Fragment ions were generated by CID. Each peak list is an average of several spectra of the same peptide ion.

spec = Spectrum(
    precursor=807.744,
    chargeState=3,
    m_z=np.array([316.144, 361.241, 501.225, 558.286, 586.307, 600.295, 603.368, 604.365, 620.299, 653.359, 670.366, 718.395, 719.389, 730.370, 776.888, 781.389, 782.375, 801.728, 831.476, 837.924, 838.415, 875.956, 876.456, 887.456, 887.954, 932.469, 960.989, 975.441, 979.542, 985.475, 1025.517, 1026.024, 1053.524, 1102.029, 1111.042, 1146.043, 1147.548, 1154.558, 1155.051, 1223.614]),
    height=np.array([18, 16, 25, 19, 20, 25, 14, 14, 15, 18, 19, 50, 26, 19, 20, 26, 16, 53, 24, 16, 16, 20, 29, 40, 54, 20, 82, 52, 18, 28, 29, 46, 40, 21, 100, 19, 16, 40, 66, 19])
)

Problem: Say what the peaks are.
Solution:
316.144  b3
361.241  y3
501.225  b5
600.295  b11++
603.368  y5
718.395  y6
719.389  y6 M+1
801.728  precursor-H2O+++
831.476  y7
887.456  y15++
887.954  y15++ M+1
960.989  y16++
1053.524  y18++
1102.029  y19-H2O++
1111.042  y19++
1146.043  y20-NH3++
1154.558  y20++
1155.051  y20++ M+1

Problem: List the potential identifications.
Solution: LSDGQFTLTHVDEFIDELLTK
Assignment confidence: 0.99

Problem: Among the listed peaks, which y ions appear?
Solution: y3, y5, y6, y7, y15, y16, y18, y19 and y20.

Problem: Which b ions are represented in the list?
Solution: b3, b5 and b11.

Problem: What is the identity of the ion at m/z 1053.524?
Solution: m/z 1053.524 is assigned as y18++, that is, the last 18 residues (GQFTLTHVDEFIDELLTK), charge 2+.